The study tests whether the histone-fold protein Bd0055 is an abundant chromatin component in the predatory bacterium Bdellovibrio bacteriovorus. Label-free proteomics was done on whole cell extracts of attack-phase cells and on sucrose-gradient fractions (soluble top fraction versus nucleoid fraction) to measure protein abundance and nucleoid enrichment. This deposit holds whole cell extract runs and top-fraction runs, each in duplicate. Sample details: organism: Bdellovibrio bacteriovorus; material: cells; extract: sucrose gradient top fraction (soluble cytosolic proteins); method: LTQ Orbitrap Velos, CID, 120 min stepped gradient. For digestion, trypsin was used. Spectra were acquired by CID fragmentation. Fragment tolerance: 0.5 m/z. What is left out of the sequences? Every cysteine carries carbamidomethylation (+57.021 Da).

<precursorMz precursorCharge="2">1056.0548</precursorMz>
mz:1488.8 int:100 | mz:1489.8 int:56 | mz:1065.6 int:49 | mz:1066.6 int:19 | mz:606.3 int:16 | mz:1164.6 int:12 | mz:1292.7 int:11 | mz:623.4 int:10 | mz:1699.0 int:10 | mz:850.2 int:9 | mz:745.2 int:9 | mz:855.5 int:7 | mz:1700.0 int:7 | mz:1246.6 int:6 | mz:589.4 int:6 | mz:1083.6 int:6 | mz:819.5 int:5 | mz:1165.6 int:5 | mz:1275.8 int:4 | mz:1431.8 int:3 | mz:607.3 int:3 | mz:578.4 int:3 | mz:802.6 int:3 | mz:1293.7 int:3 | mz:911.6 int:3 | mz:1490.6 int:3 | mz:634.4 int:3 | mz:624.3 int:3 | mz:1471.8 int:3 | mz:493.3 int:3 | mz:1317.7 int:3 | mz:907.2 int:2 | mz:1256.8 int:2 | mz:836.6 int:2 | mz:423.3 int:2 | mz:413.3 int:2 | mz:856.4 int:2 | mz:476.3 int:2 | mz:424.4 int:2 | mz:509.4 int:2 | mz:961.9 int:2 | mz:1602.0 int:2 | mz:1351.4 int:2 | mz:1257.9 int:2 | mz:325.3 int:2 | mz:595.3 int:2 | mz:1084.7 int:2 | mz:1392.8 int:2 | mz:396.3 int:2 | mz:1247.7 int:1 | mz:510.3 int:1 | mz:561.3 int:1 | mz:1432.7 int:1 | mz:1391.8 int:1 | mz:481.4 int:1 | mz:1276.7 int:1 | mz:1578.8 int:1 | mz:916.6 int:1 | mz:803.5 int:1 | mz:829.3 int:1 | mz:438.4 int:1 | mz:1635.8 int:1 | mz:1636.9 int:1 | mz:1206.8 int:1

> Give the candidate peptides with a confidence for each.
  LNANPIPVQVPIGMEDTFR (0.99)

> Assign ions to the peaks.
413.3 is b4 | 423.3 is y3 | 493.3 is b5-NH3 | 606.3 is b6-NH3 | 607.3 is b6-NH3 M+1 | 623.4 is b6 | 624.3 is b6 M+1 | 745.2 is y13 2+ | 802.6 is b8-NH3 | 803.5 is b8-NH3 M+1 | 819.5 is b8 | 850.2 is y15 2+ | 855.5 is y7 | 856.4 is y7 M+1 | 907.2 is y16 2+ | 1065.6 is y9 | 1066.6 is y9 M+1 | 1164.6 is y10 | 1165.6 is y10 M+1 | 1256.8 is b12 | 1257.9 is b12 M+1 | 1275.8 is y11-NH3 | 1276.7 is y11-NH3 M+1 | 1292.7 is y11 | 1293.7 is y11 M+1 | 1471.8 is y13-NH3 | 1488.8 is y13 | 1489.8 is y13 M+1 | 1699.0 is y15 | 1700.0 is y15 M+1

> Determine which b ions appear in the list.
b4, b6, b8 and b12.

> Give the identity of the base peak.
Ion y13 is the peak at m/z 1488.8: the last 13 residues (PVQVPIGMEDTFR), charge 1+.

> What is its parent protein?
Elongation factor G 1 (fusA1, Q6MJ13, Bdellovibrio bacteriovorus), residues 160 to 178.